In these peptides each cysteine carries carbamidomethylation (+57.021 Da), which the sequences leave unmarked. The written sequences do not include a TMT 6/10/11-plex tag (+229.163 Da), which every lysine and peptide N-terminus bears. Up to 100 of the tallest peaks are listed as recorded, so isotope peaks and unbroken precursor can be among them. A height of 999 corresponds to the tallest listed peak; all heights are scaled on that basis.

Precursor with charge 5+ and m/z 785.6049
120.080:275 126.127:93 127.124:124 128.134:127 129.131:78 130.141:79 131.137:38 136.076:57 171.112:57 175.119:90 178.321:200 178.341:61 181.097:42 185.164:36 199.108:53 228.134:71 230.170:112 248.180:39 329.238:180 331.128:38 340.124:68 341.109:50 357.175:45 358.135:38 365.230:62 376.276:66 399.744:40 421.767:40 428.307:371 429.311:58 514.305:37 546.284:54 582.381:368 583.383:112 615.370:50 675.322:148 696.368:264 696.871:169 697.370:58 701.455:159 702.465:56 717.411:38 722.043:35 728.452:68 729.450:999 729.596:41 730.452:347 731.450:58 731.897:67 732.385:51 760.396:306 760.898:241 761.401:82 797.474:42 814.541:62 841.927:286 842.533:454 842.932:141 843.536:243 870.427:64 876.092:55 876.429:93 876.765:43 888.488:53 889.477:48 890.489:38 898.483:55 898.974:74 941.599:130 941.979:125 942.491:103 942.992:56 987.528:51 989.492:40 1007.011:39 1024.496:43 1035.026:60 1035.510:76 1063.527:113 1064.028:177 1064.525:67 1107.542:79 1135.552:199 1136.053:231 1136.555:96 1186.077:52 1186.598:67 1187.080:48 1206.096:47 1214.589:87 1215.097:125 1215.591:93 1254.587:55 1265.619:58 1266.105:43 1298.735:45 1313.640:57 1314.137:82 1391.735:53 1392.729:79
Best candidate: VVPGFIVQGGDPTGTGSGGESIYGAPFKDEFHSR (confidence 0.99)
Mods: only the fixed ones; Chemical formula: C171[13C]8H269N43[15N]2O54; Precursor mass error: -0.4 ppm; Intensity explained: 79%; Protein's organism: Homo sapiens; Neutral mass: 3922.988 Da; Residues the ladder does not order: P3-G4, Q8-D11, P12-T13, G16-S17, G19-E20, S21-I22, G24-A25, P26-D29, F31-S33
Labelled peaks: 120.080 Imm-F; 126.127 tag reporter; 127.124 tag reporter; 128.134 tag reporter; 129.131 tag reporter; 130.141 tag reporter; 131.137 tag reporter; 136.076 Imm-Y; 171.112 int. PT-CO; 175.119 y1; 181.097 int. PT-H2O; 199.108 int. PT; 228.134 int. VQ; 230.170 tag ion; 329.238 b1; 357.175 int. PTGT; 358.135 int. QGGD; 428.307 b2; 429.311 b2 isotope; 514.305 int. PGFIV; 546.284 y4; 582.381 b4; 583.383 b4 isotope; 675.322 y5; 696.368 y9++; 696.871 y9++ isotope; 697.370 y9++ 2nd isotope; 701.455 a5; 702.465 a5 isotope; 717.411 int. PFKD; 729.450 b5; 730.452 b5 isotope; 731.450 b5 2nd isotope; 760.396 y11++; 760.898 y11++ isotope; 761.401 y11++ 2nd isotope; 814.541 a6; 841.927 y12++; 842.533 b6; 843.536 b6 isotope; 876.092 y23+++; 876.429 y23+++ isotope; 876.765 y23+++ 2nd isotope; 941.599 b7; 941.979 y14++; 1035.026 y16++; 1063.527 y17++; 1064.028 y17++ isotope; 1064.525 y17++ 2nd isotope; 1135.552 y19++; 1136.053 y19++ isotope; 1136.555 y19++ 2nd isotope; 1186.077 y20++; 1214.589 y21++; 1215.097 y21++ isotope; 1215.591 y21++ 2nd isotope; 1298.735 b11; 1313.640 y23++; 1314.137 y23++ isotope; 1391.735 y9; 1392.729 y9 isotope

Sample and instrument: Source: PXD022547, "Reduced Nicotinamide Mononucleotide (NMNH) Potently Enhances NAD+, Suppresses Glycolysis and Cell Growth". Species of origin: Homo sapiens. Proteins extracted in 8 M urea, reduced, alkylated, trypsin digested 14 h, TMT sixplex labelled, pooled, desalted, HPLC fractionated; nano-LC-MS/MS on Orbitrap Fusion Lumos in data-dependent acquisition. Recorded for this sample: material: cultured cells. Proteins were cut into peptides with trypsin. Acquisition: HCD on Orbitrap Fusion Lumos.